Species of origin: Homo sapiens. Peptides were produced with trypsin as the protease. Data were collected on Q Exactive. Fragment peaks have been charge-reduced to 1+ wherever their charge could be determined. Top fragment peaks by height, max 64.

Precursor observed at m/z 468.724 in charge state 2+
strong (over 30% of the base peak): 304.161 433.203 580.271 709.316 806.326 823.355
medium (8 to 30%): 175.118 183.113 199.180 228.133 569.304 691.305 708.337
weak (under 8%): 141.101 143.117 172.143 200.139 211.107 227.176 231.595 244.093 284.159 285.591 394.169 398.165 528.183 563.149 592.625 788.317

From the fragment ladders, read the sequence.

Neutral mass 935.433 Da (precursor m/z 468.724, 2+).

y ladder, starting at 19.018 for water plus a proton, read from the C-terminus:
y1 175.118: +156.100 = R
y2 304.161: +129.043 = E
y3 433.203: +129.042 = E
y4 580.271: +147.068 = F
y5 709.316: +129.045 = E
y6 823.355: +114.039 = N
Gap from the last y ion to MH+: 113.09 = L/I

Peptide matched to the spectrum: LNEFEER, computed mass 935.435 Da. The mass differences alone cannot distinguish L from I.

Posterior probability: 0.99
Explained peaks:
y1	175.118
y2	304.161
y3	433.203
y4	580.271
y5	709.316
y6	823.355
b2	228.133
y5-18	691.305
y6-17	806.326
b2-17	211.107
a2	200.139
NE internal	244.093